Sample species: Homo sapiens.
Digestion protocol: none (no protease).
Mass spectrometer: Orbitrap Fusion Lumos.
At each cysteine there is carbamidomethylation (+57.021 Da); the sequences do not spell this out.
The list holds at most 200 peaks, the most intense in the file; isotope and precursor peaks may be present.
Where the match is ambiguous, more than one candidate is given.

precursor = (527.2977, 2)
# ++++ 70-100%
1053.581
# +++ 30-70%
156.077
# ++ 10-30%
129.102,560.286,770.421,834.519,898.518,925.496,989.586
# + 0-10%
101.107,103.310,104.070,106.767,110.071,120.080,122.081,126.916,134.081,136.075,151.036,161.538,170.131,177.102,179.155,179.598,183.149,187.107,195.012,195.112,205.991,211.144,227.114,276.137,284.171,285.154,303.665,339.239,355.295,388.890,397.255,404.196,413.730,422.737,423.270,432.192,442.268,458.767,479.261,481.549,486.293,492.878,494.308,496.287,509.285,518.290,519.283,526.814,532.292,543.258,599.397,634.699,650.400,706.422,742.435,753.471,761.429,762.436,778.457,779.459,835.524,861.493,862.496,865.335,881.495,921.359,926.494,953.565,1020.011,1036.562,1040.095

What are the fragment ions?
m/z 101.107: a1
m/z 110.071: H immonium
m/z 156.077: y1
m/z 276.137: b2
m/z 284.171: y2
m/z 285.154: QGV internal
m/z 339.239: PLK internal
m/z 397.255: y3
m/z 404.196: b3
m/z 432.192: M[Oxidation]QGV internal
m/z 494.308: y4
m/z 496.287: b5-CH4SO
m/z 518.290: precursor-H2O 2+
m/z 532.292: a5
m/z 543.258: b5-NH3
m/z 560.286: b5
m/z 650.400: y6
m/z 706.422: b7-CH4SO
m/z 761.429: y7-NH3
m/z 762.436: y7-NH3 iso1
m/z 770.421: b7
m/z 778.457: y7
m/z 779.459: y7 iso1
m/z 834.519: b8-CH4SO
m/z 835.524: b8-CH4SO iso1
m/z 861.493: y8-CH4SO
m/z 862.496: y8-CH4SO iso1
m/z 881.495: b8-NH3
m/z 898.518: b8
m/z 925.496: y8
m/z 926.494: y8 iso1
m/z 1053.581: precursor

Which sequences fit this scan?
KM[Oxidation]QGVPLKH [firm, 99%]

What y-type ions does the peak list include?
y1, y2, y3, y4, y6, y7 and y8.